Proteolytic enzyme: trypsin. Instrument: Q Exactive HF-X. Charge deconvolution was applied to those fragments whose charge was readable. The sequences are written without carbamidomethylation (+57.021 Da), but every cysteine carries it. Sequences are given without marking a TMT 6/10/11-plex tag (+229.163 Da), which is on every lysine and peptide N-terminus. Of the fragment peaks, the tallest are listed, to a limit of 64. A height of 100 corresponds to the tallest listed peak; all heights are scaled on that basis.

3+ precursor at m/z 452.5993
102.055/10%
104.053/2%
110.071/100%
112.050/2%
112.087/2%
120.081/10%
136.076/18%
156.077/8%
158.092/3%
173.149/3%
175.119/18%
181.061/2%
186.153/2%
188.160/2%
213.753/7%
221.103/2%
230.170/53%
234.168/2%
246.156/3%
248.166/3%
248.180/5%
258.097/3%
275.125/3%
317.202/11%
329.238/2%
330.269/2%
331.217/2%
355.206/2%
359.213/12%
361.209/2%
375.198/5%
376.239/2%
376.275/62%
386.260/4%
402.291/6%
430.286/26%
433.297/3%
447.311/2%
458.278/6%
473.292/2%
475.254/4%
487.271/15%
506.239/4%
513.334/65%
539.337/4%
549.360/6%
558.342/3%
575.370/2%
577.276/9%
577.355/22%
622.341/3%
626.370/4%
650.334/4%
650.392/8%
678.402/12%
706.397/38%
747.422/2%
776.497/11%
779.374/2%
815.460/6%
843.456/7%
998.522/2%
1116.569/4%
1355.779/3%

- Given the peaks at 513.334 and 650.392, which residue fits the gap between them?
  The gap amounts to 137.058; the matching residue is histidine (H) at residue mass 137.059.

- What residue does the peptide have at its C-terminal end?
  That is lysine (K).

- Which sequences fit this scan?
  SLFEHHK
Est. probability: 0.99

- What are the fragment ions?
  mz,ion
376.275,y1 +K
513.334,y2 +H
650.392,y3 +H
317.202,b1 +S
430.286,b2 +L
577.355,b3 +F
706.397,b4 +E
843.456,b5 +H
402.291,a2
549.360,a3
678.402,a4
815.460,a5
1355.779,parent
275.125,int HH
102.055,immonium E
110.071,immonium H
120.081,immonium F
230.170,whole tag

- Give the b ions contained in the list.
  b1, b2, b3, b4 and b5.